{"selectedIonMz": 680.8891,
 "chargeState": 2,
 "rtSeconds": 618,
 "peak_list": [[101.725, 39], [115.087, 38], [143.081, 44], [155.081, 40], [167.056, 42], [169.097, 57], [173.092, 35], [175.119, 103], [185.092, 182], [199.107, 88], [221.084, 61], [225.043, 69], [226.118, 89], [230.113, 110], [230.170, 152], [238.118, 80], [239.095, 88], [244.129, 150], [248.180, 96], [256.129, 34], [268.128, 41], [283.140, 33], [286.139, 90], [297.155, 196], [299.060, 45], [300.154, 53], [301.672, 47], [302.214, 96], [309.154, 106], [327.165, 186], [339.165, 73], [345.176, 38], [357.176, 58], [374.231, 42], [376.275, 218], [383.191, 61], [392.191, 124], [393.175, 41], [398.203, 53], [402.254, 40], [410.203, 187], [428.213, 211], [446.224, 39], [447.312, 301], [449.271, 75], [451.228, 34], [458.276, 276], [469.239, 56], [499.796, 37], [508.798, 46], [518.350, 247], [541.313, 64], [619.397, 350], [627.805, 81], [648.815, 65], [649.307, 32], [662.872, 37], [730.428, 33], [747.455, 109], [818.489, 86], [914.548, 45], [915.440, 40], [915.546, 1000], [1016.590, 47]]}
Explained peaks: y1 (376.275), y2 (447.312), y3 (518.350), y4 (619.397), y5 (747.455), y6 (818.489), y7 (915.546), y7 2+ (458.276), y8 (1016.590), y8 2+ (508.798), b2 (143.081), b3 (244.129), b4 (345.176), b5 (446.224), y5-NH3 (730.428), y7-H2O 2+ (449.271), y8-H2O 2+ (499.796), b3-H2O (226.118), b4-H2O (327.165), b5-H2O (428.213), a2 (115.087), internal-AT-H2O (155.081), internal-PA (169.097), internal-AT (173.092), internal-TP (199.107), internal-QT (230.113), internal-PAQ (297.155), internal-TTP (300.154), internal-TPAQ (398.203), internal-PAQTA (469.239), cleaved tag (230.170)
Candidate: AATTTPAQTAAK(+229.16)
Confidence: secure
Modifications: a TMT 6/10/11-plex tag on K12; Monoisotopic mass: 1359.7561 Da; Matched intensity: 66%; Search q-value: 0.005; Source protein: SPOR domain-containing protein (DQK91_08270, A0A6P1ZHC5); Protein positions: 137-148

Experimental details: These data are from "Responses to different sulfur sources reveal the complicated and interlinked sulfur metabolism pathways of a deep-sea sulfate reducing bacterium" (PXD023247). organism=Oceanidesulfovibrio marinus. Sample conditions: run type: fraction series; strain: CS1; material: cells. The proteins had been digested by trypsin. Spectra were acquired by HCD fragmentation; the instrument was Q Exactive Plus.